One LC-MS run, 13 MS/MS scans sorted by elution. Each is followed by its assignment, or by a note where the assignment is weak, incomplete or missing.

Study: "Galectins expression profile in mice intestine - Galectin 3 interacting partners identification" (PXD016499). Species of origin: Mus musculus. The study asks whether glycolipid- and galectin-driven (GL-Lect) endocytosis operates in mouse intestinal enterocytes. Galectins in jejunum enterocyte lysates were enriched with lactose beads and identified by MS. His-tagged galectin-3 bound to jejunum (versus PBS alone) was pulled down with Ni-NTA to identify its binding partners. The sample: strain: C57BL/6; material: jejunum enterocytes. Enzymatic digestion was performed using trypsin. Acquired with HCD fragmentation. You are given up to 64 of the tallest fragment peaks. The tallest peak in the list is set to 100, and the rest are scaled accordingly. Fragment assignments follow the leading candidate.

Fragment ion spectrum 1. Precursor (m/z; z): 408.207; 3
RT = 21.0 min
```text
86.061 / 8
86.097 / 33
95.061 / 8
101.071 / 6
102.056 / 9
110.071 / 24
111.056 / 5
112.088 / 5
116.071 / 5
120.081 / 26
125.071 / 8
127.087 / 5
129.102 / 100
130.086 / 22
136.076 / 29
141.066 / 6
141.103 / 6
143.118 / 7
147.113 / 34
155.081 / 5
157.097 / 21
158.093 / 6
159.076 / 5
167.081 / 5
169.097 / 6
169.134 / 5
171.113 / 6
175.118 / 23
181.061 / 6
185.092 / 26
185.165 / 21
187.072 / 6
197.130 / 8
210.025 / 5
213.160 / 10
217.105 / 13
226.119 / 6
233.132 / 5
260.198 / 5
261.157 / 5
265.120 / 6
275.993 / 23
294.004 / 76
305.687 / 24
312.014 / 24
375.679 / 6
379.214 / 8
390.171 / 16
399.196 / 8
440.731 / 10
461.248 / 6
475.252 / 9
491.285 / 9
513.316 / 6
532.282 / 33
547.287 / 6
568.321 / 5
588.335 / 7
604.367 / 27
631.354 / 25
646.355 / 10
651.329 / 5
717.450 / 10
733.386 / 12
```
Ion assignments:
147.113,y1 +K
646.355,y6
733.386,y7 +S
440.731,y8^2+ +F
157.097,b2 +VG
130.086,y1-NH3
129.102,a2
102.056,Imm-E
120.081,Imm-F
Call: VGE[+57.0215]FSGANKEK (confidence 45%) or [+57.0215]-VGEFSGANKEK (confidence 30%)
Same sequence; the site is what is uncertain.

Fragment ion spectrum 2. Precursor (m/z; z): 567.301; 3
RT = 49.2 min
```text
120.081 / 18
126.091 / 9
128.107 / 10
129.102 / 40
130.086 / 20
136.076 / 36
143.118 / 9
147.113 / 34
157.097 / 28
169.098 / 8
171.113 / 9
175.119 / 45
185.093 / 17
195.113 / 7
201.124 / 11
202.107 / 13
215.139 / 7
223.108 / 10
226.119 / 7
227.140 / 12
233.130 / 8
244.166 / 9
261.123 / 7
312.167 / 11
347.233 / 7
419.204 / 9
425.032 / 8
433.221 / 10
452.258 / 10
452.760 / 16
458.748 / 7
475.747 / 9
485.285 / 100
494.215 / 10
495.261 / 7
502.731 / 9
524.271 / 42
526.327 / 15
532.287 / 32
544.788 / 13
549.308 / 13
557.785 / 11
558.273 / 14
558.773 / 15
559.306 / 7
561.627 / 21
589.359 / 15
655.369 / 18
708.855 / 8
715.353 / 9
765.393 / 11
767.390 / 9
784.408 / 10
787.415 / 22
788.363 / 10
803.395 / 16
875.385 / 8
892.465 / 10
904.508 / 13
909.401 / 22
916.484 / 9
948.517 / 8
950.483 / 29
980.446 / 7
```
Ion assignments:
147.113,y1 +K
803.395,y6
916.484,y7 +L
458.748,y7^2+
708.855,y11^2+
765.393,y12^2+ +L
171.113,b1 +[+42.0106]-K
655.369,b5
784.408,b6 +E
129.102,y1-H2O
130.086,y1-NH3
524.271,b4-H2O
143.118,a1
561.627,parent-NH3^3+
Call: [+42.0106]-KLEELELDEQQRK (confidence 85%)
PTMs: acetylation on the N-terminus | From protein: Dual specificity mitogen-activated protein kinase kinase 1 (Map2k1, P31938) | Stretches of unproven order: E3-L5, D8-R12

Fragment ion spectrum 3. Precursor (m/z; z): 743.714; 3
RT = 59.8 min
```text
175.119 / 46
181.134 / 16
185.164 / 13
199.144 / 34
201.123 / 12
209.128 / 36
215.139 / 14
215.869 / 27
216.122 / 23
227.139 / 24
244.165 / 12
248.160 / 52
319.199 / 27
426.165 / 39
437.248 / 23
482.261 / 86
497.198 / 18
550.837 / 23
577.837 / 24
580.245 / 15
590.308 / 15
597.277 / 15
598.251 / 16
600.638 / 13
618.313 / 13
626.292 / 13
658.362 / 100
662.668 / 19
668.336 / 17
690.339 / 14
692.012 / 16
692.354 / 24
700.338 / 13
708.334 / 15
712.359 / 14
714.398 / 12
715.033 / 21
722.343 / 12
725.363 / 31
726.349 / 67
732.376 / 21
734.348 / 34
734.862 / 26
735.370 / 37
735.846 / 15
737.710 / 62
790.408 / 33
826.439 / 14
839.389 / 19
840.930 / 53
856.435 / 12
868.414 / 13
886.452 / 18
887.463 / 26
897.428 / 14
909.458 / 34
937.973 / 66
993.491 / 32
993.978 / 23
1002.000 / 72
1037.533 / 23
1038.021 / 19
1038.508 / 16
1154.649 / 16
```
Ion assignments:
175.119,y1 +R
437.248,y3 +VY
590.308,y9^2+
790.408,y13^2+
840.930,y14^2+ +T
909.458,y15^2+ +H
937.973,y16^2+ +G
1002.000,y17^2+ +Q
668.336,y17^3+
692.012,y18^3+ +A
227.139,b2 +[+42.0106]-LA
993.491,y17-NH3^2+
209.128,b2-H2O
734.348,b7-NH3
199.144,a2
737.710,parent-H2O^3+
Call: [+42.0106]-LAQGHTTVAELTQREDVYR (confidence 75%)

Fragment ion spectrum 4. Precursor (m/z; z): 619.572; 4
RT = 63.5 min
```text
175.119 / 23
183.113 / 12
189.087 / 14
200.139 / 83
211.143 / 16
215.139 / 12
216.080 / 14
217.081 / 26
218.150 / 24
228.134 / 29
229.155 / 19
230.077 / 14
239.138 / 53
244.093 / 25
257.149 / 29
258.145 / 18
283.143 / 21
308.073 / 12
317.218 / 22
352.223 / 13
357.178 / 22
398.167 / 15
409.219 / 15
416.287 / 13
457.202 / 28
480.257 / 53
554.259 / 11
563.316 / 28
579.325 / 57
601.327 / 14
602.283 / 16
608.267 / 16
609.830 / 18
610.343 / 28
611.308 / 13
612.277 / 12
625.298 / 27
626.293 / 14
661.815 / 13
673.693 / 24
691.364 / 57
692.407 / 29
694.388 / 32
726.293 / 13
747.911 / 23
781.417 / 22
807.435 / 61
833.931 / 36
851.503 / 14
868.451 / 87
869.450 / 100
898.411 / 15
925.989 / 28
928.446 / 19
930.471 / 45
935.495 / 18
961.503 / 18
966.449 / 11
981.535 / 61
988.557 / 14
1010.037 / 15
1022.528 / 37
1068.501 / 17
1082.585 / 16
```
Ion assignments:
218.150,y2 +AK
317.218,y3 +V
416.287,y4 +V
851.503,y8
988.557,y9 +H
609.830,y11^2+ +TE
691.364,y12^2+ +Y
747.911,y13^2+ +I
833.931,y14^2+ +D[+57.0215]
869.450,y15^2+ +A
925.989,y16^2+ +I
961.503,y17^2+ +A
1010.037,y18^2+ +P
673.693,y18^3+
228.134,b2 +NI
457.202,b4 +DN
554.259,b5 +P
625.298,b6 +A
608.267,b6-NH3
200.139,a2
357.178,internal IAD[+57.0215]
398.167,internal DNPA
Call: NIDNPAIAD[+57.0215]IYTEHAHQVVVAK (confidence 90%)
PTMs: carbamidomethylation on D9 | From protein: WD repeat-containing protein 1 (Wdr1, O88342) | Stretches of unproven order: N1-I2, D3-N4, T12-E13, A15-V18, A21-K22

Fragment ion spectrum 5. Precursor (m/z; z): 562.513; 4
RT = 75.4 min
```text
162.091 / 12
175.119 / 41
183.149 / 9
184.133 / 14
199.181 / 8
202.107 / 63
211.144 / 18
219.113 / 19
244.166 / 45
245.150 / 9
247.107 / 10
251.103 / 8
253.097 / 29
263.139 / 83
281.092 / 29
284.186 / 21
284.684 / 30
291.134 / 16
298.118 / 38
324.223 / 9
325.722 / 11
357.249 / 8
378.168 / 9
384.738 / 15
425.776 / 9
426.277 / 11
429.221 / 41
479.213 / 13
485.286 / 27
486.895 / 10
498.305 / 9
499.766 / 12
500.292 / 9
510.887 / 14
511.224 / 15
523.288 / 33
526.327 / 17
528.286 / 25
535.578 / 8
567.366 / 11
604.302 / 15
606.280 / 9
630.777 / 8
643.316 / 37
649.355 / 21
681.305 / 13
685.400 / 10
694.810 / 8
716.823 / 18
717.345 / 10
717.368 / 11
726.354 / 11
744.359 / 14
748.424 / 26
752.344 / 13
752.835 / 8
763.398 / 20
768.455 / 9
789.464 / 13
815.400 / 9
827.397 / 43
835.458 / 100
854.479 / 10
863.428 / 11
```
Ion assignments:
175.119,y1 +R
604.302,y5
630.777,y11^2+
681.305,y12^2+ +T
716.823,y13^2+ +A
752.344,y14^2+ +A
429.221,b5
528.286,b6 +V
643.316,b7 +D
744.359,b8 +T
815.400,b9 +A
726.354,b8-H2O
500.292,a6
Call: RGTGGVDTAATGSVFDISNLDR and a calcium ion in place of two protons (+37.947 Da), position not fixed by the fragments (confidence 40%)

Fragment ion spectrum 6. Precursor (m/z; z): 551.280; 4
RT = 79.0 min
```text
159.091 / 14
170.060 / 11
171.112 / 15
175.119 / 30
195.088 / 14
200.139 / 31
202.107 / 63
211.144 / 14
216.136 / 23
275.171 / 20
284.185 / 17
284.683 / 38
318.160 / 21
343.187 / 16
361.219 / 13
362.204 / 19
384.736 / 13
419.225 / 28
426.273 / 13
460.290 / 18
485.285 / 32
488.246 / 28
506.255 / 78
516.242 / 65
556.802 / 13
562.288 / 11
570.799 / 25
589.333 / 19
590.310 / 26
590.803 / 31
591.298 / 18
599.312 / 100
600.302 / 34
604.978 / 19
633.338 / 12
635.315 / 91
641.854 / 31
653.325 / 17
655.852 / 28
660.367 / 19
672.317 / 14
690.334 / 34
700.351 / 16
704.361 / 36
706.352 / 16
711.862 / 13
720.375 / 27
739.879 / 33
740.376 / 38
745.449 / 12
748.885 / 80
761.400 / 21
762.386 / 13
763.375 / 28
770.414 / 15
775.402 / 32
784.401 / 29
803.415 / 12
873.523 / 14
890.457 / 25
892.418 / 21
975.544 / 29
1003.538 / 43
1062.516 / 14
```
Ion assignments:
275.171,y3 +GAK
362.204,y4 +S
419.225,y5 +G
488.246,y6 +S[-18.0106]
635.315,y7 +F
318.160,y7^2+
706.352,y8 +A
763.375,y9 +G
892.418,y10 +E
1062.516,y12 +GI
600.302,y13^2+ +H
700.351,y15^2+ +SL
343.187,b2 +WR
506.255,b3 +Y
690.334,b5 +PS
803.415,b6 +L
890.457,b7 +S
1003.538,b8 +L
570.799,b9^2+ +H
599.312,b10^2+ +G
655.852,b11^2+ +I
720.375,b12^2+ +E
748.885,b13^2+ +G
784.401,b14^2+ +A
200.139,y2-H2O
672.317,b5-H2O
562.288,b9-NH3^2+
590.310,b10-H2O^2+
590.803,b10-NH3^2+
711.862,b12-NH3^2+
739.879,b13-H2O^2+
740.376,b13-NH3^2+
775.402,b14-H2O^2+
975.544,a8
171.112,internal GI
195.088,internal HG
159.091,Imm-W
Call: WRYPSLSLHGIEGAFS[-18.0106]GSGAK (confidence 85%)
PTMs: dehydration on S16 | From protein: Cytosolic non-specific dipeptidase (Cndp2, Q9D1A2) | Stretches of unproven order: W1-R2, P4-S5, G19-K21

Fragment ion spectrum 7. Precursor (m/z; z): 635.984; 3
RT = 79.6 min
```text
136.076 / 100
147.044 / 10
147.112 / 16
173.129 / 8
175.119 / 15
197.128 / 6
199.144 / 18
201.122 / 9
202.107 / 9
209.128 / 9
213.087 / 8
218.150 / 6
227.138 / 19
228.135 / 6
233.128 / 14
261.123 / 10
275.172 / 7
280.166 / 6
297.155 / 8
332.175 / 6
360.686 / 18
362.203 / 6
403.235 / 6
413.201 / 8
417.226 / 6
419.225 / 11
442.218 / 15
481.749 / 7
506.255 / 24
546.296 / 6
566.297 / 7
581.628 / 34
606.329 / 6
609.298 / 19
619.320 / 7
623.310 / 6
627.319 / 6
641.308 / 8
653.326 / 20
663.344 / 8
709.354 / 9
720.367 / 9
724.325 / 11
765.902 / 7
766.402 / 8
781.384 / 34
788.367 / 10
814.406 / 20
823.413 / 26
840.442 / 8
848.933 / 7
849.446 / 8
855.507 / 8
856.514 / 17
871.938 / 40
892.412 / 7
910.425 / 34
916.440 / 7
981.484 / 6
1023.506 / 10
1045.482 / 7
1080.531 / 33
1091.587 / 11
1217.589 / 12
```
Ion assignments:
147.112,y1 +K
218.150,y2 +A
275.172,y3 +G
362.203,y4 +S
419.225,y5 +G
506.255,y6 +S
653.326,y7 +F
781.384,y9 +GA
910.425,y10 +E
1023.506,y11 +I
1080.531,y12 +G
1217.589,y13 +H
609.298,y13^2+
709.354,y15^2+ +SL
765.902,y16^2+ +L
823.413,y17^2+ +S[+27.9949]
871.938,y18^2+ +P
581.628,y18^3+
261.123,b2 +YP
442.218,b8^2+
201.122,y2-NH3
892.412,y10-H2O
814.406,y17-H2O^2+
233.128,a2
213.087,internal PS[+27.9949]
413.201,internal PS[+27.9949]LS
663.344,internal PS[+27.9949]LSLH
136.076,Imm-Y
766.402,y16^2+ iso1
Call: YPS[+27.9949]LSLHGIEGAFSGSGAK (confidence 85%)
PTMs: formylation on S3 | From protein: Cytosolic non-specific dipeptidase (Cndp2, Q9D1A2) | Stretches of unproven order: S5-L6, G11-A12

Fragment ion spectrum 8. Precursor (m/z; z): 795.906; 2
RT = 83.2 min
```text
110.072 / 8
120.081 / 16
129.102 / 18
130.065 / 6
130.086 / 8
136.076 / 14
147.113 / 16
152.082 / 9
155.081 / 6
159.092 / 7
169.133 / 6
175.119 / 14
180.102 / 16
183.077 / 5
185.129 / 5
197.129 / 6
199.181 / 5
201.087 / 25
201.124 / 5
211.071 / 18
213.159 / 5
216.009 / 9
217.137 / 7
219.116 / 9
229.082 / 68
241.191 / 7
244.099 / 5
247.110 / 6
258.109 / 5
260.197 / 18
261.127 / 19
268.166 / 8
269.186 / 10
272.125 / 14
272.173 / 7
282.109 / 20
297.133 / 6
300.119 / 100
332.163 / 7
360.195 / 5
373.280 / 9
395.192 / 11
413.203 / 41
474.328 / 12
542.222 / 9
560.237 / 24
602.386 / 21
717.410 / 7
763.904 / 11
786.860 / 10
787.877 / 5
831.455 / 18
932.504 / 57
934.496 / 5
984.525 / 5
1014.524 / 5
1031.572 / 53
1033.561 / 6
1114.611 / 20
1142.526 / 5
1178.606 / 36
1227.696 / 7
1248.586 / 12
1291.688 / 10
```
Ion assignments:
147.113,y1 +K
260.197,y2 +L
373.280,y3 +I
474.328,y4 +T
602.386,y6 +GA
717.410,y7 +D
831.455,y8 +N
932.504,y9 +T
1031.572,y10 +V
1178.606,y11 +M[+15.9949]
1291.688,y12 +L
229.082,b2 +[+42.0106]-DA
300.119,b3 +A
413.203,b4 +L
560.237,b5 +M[+15.9949]
129.102,y1-H2O
130.086,y1-NH3
1114.611,y11-CH4SO
1227.696,y12-CH4SO
211.071,b2-H2O
282.109,b3-H2O
395.192,b4-H2O
542.222,b5-H2O
201.087,a2
272.125,a3
763.904,parent-CH4SO^2+
185.129,internal AL
201.124,internal VT
219.116,internal M[+15.9949]V-CO
247.110,internal M[+15.9949]V
261.127,internal LM[+15.9949]
332.163,internal ALM[+15.9949]
360.195,internal LM[+15.9949]V
Call: [+42.0106]-DAALM[+15.9949]VTNDGATILK (confidence 65%)

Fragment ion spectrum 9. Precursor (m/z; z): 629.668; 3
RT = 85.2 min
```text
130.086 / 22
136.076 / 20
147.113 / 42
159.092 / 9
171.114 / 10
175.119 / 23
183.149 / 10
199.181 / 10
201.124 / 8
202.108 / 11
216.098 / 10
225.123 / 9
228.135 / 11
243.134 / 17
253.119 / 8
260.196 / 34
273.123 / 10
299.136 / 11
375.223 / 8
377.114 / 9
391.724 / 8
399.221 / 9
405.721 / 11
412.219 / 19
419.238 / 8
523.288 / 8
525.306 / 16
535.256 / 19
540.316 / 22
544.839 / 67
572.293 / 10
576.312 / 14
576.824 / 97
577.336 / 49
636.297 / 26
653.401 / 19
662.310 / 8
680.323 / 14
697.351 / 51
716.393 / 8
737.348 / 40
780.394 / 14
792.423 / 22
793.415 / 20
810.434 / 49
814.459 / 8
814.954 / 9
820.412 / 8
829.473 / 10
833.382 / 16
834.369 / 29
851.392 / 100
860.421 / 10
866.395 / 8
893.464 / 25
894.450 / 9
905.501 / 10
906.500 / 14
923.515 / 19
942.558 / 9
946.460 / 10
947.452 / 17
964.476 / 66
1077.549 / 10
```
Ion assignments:
147.113,y1 +K
260.196,y2 +L
375.223,y3 +D
535.256,y4 +C[+57.0215]
636.297,y5 +T
737.348,y6 +T
851.392,y7 +N
964.476,y8 +L
1077.549,y9 +L
399.221,b3 +[+42.0106]-DLK
697.351,b6 +PSN
810.434,b7 +L
405.721,b7^2+
923.515,b8 +L
130.086,y1-NH3
833.382,y7-H2O
834.369,y7-NH3
946.460,y8-H2O
947.452,y8-NH3
253.119,b2-H2O
680.323,b6-NH3
792.423,b7-H2O
793.415,b7-NH3
905.501,b8-H2O
906.500,b8-NH3
243.134,a2
216.098,internal NT
228.135,internal NL
299.136,internal PSN
377.114,internal TC[+57.0215]D
412.219,internal PSNL
Call: [+42.0106]-DLKPSNLLLNTTC[+57.0215]DLK (confidence 40%) or [+42.0106]-DLKPSNLLINTTC[+57.0215]DLK (confidence 40%)
The I/L forms fit the peaks equally well.

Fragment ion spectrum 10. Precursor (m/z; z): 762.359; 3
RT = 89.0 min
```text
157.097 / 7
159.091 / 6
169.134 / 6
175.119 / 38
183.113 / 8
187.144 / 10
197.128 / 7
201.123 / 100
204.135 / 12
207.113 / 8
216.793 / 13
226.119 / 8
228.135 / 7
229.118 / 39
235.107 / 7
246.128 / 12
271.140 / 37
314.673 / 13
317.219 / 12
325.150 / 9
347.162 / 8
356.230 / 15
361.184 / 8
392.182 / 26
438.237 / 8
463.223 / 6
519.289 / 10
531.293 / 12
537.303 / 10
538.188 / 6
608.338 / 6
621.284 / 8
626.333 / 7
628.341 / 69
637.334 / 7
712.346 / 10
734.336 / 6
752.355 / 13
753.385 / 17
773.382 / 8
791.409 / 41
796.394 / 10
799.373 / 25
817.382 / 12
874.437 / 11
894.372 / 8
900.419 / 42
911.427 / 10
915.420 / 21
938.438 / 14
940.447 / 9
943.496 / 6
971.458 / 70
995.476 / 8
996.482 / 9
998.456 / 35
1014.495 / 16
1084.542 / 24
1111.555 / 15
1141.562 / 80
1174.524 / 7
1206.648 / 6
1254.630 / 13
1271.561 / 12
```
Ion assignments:
204.135,y2 +GK
317.219,y3 +L
519.289,y4 +W[+15.9949]
796.394,y6 +NY
911.427,y7 +D
998.456,y8 +S
1111.555,y9 +I
1271.561,y10 +C[+57.0215]
637.334,b5
752.355,b6 +D
915.420,b7 +Y
1014.495,b8 +V
1174.524,b9 +C[+57.0215]
734.336,b6-H2O
996.482,b8-H2O
159.091,Imm-W
Call: FFKDVDYVC[+57.0215]ISDNYW[+15.9949]LGK (confidence 90%)
PTMs: carbamidomethylation on C9 and oxidation on W15 | From protein: Cytosolic non-specific dipeptidase (Cndp2, Q9D1A2) | Stretches of unproven order: F1-V5, N13-Y14, G17-K18

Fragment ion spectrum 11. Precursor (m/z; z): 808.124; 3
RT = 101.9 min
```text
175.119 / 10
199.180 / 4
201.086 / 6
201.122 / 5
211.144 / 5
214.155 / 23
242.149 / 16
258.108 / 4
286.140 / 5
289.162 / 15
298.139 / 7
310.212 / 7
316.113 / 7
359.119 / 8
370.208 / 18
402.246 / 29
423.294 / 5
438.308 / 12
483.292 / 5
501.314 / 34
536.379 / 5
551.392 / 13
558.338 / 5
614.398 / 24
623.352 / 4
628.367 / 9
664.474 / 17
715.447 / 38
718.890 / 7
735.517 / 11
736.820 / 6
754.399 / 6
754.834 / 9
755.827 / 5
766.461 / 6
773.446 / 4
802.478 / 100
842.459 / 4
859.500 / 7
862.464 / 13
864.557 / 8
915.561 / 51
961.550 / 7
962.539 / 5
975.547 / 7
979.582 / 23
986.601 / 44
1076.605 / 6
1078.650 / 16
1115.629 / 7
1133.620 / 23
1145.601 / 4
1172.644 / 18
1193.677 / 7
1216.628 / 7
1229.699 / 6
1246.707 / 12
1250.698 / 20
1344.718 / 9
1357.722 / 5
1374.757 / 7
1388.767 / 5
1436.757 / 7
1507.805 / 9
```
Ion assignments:
175.119,y1 +R
289.162,y2 +N
402.246,y3 +L
501.314,y4 +V
614.398,y5 +L
715.447,y6 +T
802.478,y7 +S
915.561,y8 +L
986.601,y9 +A
1344.718,y12 +DGE[+57.0215]
438.308,b4
551.392,b5 +I
664.474,b6 +I
735.517,b7 +A
864.557,b8 +E
979.582,b9 +D
1078.650,b10 +V
1193.677,b11 +D
1250.698,b12 +G
1436.757,b13 +E[+57.0215]
718.890,b13^2+
1507.805,b14 +A
754.399,b14^2+
211.144,b4-NH3^2+
1115.629,b21-H2O^2+
201.086,internal AE
201.122,internal LS
258.108,internal E[+57.0215]A
310.212,internal PLV
316.113,internal AED
359.119,internal DGE[+57.0215]
423.294,internal PLVI
536.379,internal PLVII
Call: KPLVIIAEDVDGE[+57.0215]ALSTLVLNR (confidence 55%) or KPLVIIAEDVD[+57.0215]GEALSTLVLNR (confidence 20%)
Same sequence; the site is what is uncertain.

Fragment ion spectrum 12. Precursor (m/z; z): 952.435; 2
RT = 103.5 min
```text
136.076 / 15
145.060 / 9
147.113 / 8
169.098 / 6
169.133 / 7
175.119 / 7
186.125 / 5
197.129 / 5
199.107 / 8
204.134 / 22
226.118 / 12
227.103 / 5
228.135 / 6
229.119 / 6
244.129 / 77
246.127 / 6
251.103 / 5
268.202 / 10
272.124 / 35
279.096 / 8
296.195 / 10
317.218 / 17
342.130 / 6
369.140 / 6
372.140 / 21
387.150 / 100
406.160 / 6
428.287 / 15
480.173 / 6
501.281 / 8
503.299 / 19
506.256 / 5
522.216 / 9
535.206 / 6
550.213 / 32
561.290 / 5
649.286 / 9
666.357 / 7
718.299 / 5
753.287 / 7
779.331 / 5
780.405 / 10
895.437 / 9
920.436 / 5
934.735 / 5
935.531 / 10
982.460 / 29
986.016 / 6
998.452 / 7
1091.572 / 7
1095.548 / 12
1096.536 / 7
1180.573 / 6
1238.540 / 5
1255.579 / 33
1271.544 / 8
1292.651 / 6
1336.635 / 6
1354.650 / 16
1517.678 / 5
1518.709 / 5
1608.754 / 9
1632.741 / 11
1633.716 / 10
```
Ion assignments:
147.113,y1 +K
204.134,y2 +G
317.218,y3 +L
503.299,y4 +W
666.357,y5 +Y
780.405,y6 +N
895.437,y7 +D
982.460,y8 +S
1095.548,y9 +I
1255.579,y10 +C[+57.0215]
1354.650,y11 +V
1632.741,y13 +DY
272.124,b2 +[+57.0215]-DV
387.150,b3 +D
550.213,b4 +Y
649.286,b5 +V
186.125,y2-H2O
1238.540,y10-NH3
1336.635,y11-H2O
369.140,b3-H2O
145.060,a1
244.129,a2
522.216,a4
251.103,internal DY-CO
279.096,internal DY
480.173,internal SDNY
136.076,Imm-Y
Call: [+57.0215]-DVDYVC[+57.0215]ISDNYWLGK (confidence 45%) or D[+57.0215]VDYVC[+57.0215]ISDNYWLGK (confidence 25%)
Same sequence; the site is what is uncertain.

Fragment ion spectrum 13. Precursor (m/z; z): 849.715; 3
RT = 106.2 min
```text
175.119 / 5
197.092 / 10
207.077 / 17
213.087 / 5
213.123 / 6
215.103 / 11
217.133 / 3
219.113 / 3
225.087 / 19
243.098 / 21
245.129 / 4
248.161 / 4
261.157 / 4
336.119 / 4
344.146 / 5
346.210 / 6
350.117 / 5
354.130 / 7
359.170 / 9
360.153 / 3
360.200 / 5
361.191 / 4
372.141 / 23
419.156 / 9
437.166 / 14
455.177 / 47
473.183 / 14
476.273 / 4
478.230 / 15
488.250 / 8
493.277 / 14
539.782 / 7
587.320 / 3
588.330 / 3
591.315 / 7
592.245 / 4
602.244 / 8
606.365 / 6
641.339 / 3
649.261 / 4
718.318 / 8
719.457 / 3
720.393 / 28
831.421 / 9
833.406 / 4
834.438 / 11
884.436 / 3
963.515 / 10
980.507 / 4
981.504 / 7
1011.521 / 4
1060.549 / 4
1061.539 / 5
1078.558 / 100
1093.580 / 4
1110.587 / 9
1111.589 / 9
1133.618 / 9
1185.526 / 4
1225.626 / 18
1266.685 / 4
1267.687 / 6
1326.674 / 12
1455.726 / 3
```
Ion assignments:
346.210,y3 +AQK
493.277,y4 +F
606.365,y5 +I
719.457,y6 +L
963.515,y8 +DE
1133.618,y10 +GL
350.117,b2 +[+42.0106]-FC[+57.0215]
592.245,b4 +LE
649.261,b5 +G
Call: [+42.0106]-FC[+57.0215]LEGM[+15.9949]EESGSEGLDELIFAQK (confidence 40%)